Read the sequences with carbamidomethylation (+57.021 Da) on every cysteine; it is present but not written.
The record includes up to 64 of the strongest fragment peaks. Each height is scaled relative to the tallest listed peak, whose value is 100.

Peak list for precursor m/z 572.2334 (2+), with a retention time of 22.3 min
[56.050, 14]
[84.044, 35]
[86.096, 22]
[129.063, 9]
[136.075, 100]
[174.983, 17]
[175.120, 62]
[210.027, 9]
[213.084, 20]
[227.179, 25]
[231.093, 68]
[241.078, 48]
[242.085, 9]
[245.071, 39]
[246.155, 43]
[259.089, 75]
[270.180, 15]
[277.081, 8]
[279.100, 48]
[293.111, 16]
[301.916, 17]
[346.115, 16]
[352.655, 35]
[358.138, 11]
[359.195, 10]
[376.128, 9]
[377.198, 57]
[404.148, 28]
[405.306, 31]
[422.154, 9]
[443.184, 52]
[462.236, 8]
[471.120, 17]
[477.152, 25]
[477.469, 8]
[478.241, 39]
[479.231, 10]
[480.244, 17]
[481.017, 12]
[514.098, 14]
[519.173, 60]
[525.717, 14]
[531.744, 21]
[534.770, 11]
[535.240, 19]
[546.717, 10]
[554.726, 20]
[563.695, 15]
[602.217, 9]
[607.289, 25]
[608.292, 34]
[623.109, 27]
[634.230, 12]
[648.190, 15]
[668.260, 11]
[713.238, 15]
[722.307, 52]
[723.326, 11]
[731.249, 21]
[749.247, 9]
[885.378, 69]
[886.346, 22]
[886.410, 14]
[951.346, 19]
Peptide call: EEYDETMAR
Confidence: 0.99
Share of listed intensity explained: 54%
Bond coverage: 7 of 8
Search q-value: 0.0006
Assignments:
[56.050, 14] [unknown]
[84.044, 35] [imm(E-H2O)]
[86.096, 22] [unknown]
[129.063, 9] [unknown]
[136.075, 100] [imm(Y)]
[174.983, 17] [unknown]
[175.120, 62] [y1]
[210.027, 9] [unknown]
[213.084, 20] [unknown]
[227.179, 25] [unknown]
[231.093, 68] [a2]
[241.078, 48] [b2-H2O]
[242.085, 9] [unknown]
[245.071, 39] [unknown]
[246.155, 43] [y2]
[259.089, 75] [b2]
[270.180, 15] [unknown]
[277.081, 8] [unknown]
[279.100, 48] [unknown]
[293.111, 16] [EY internal]
[301.916, 17] [unknown]
[346.115, 16] [unknown]
[352.655, 35] [y6-H2O(2+)]
[358.138, 11] [unknown]
[359.195, 10] [unknown]
[376.128, 9] [unknown]
[377.198, 57] [y3]
[404.148, 28] [b3-H2O]
[405.306, 31] [unknown]
[422.154, 9] [b3]
[443.184, 52] [y7(2+)]
[462.236, 8] [unknown]
[471.120, 17] [unknown]
[477.152, 25] [unknown]
[477.469, 8] [unknown]
[478.241, 39] [y4]
[479.231, 10] [unknown]
[480.244, 17] [unknown]
[481.017, 12] [unknown]
[514.098, 14] [unknown]
[519.173, 60] [b4-H2O]
[525.717, 14] [unknown]
[531.744, 21] [unknown]
[534.770, 11] [unknown]
[535.240, 19] [unknown]
[546.717, 10] [unknown]
[554.726, 20] [unknown]
[563.695, 15] [unknown]
[602.217, 9] [unknown]
[607.289, 25] [y5]
[608.292, 34] [unknown]
[623.109, 27] [unknown]
[634.230, 12] [unknown]
[648.190, 15] [unknown]
[668.260, 11] [unknown]
[713.238, 15] [unknown]
[722.307, 52] [y6]
[723.326, 11] [unknown]
[731.249, 21] [unknown]
[749.247, 9] [unknown]
[885.378, 69] [y7]
[886.346, 22] [unknown]
[886.410, 14] [unknown]
[951.346, 19] [b8-H2O]

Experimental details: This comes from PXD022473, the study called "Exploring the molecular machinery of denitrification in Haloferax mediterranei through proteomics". Sample: Haloferax mediterranei ATCC 33500. The sample: strain: R-4 (ATCC 33500); material: membrane fraction (detergent micelles); genotype: wild type; treatment: anaerobic with 50 mM nitrate (denitrifying); time: 6 days anaerobic incubation; medium: 20% salt water with 0.5% yeast extract; extract: Triton X-100 solubilised membrane proteins; method: reversed-phase peptide LC, positive ESI QTOF, Auto MS/MS. The proteins were cleaved with trypsin. The spectra were recorded with CID fragmentation.